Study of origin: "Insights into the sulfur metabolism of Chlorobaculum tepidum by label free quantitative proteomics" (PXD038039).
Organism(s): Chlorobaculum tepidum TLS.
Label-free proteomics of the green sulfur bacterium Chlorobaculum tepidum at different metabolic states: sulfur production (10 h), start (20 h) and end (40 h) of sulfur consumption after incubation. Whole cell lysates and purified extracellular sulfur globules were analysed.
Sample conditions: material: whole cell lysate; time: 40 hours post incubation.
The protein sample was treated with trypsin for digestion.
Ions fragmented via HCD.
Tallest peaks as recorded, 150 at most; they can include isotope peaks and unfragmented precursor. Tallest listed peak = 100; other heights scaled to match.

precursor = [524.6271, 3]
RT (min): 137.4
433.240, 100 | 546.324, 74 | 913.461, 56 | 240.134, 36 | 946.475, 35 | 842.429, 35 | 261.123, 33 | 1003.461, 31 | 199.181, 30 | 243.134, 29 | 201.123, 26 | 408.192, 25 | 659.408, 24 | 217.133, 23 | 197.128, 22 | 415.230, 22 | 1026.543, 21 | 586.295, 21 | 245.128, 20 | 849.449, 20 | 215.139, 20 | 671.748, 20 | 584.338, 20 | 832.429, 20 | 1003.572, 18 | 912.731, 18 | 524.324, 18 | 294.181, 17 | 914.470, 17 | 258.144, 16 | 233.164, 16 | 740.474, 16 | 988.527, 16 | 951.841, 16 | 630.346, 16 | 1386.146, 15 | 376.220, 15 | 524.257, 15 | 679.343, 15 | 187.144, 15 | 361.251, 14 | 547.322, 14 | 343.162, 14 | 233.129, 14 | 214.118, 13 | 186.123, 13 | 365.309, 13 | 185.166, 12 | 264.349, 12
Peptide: GGVEKIEEALLGTQK
Est. probability: 0.99
Elemental formula: C68H118N18O24
Mass error: +1.8 ppm
Intensity explained: 44%
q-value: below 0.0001
Source protein: Transcription termination/antitermination protein NusA (nusA, Q8KFT2)
Residues: 430-444
Organism: Chlorobaculum tepidum
Stretches of unproven order: G1-V3, K5-I6, T13-K15
Marked peaks: {"376.220": "y3", "433.240": "y4", "546.324": "y5", "659.408": "y6", "988.527": "y9", "214.118": "b3", "343.162": "b4", "584.338": "b6", "842.429": "b8", "913.461": "b9", "1026.543": "b10", "258.144": "y2-NH3", "415.230": "y4-H2O", "186.123": "a3", "215.139": "int IE-CO", "243.134": "int IE", "914.470": "b9 13C"}